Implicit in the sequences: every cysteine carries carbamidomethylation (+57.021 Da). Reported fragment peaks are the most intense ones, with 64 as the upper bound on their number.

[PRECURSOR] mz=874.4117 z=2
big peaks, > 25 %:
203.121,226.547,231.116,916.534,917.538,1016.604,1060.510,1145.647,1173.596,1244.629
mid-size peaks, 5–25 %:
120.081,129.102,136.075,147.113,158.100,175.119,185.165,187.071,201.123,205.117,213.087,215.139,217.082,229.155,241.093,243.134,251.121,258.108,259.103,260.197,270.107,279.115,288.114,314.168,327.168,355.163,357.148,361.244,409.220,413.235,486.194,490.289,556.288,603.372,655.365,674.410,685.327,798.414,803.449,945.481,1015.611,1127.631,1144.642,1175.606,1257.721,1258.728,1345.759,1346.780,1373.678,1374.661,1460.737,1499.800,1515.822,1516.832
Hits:
1. ADTSEAIDFLEFYAR, 99%
Modified residues: none
Molecular formula: C79H114N18O27
Monoisotopic mass: 1746.8101 Da
Share of listed intensity explained: 24%
Backbone bonds with an ion: 11 of 14
Neutral mass: 1746.809 Da
Termini: one end was not made by the enzyme
Order taken from the database: A1-D2, T3-S4, Y13-A14
Annotation:
| m/z | ion |
|---|---|
| 1060.510 | y(8) |
| 1173.596 | y(9) |
| 1244.629 | y(10) |
| 945.481 | y(7) |
| 120.081 | imm(F) |
| 556.288 | y(4) |
| 798.414 | y(6) |
| 175.119 | y(1) |
| 187.071 | b(2) |
| 136.075 | imm(Y) |
| 685.327 | y(5) |
| 1373.678 | y(11) |
| 409.220 | y(3) |
| 314.168 | internal-EAI |
| 270.107 | b(3)-H2O |

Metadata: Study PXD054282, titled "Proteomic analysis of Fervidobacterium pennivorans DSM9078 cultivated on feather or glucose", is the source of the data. The sample comes from Fervidobacterium pennivorans DSM 9078. The sample: strain: DSM 9078; genome: CP003260. Cleavage enzyme: trypsin. Instrument: Orbitrap Exploris 480.